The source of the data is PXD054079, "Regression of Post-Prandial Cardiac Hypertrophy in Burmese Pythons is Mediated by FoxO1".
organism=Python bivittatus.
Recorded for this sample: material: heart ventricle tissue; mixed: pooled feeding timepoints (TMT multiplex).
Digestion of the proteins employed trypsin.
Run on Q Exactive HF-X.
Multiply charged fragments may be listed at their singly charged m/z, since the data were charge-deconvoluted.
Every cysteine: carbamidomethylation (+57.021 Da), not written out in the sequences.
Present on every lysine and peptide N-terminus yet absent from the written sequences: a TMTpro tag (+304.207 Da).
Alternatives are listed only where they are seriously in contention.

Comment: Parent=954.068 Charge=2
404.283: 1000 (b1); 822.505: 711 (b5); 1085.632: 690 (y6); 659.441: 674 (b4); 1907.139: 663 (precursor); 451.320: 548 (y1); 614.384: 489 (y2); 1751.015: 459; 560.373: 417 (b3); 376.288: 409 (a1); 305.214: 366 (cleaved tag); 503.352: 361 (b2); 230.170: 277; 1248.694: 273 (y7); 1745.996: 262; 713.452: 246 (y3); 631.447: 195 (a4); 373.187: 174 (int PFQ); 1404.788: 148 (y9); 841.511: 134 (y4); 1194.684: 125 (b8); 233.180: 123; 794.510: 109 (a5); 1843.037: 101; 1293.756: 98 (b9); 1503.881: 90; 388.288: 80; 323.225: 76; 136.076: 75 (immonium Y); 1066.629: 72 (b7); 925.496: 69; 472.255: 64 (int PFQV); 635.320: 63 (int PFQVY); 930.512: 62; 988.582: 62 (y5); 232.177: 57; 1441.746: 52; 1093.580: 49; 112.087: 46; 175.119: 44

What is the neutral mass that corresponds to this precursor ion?
The calculation (m/z − 1.00728) × 2 returns 1906.121 Da.

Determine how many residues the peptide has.
A total of 11 residues.

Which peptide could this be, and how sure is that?
- VVGVYPFQVYK - 99%

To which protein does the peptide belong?
Ubiquitin-like modifier-activating enzyme 6 (UBA6, A0A9F2KUC4), residues 881 to 891.

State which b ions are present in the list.
b1, b2, b3, b4, b5, b7, b8 and b9.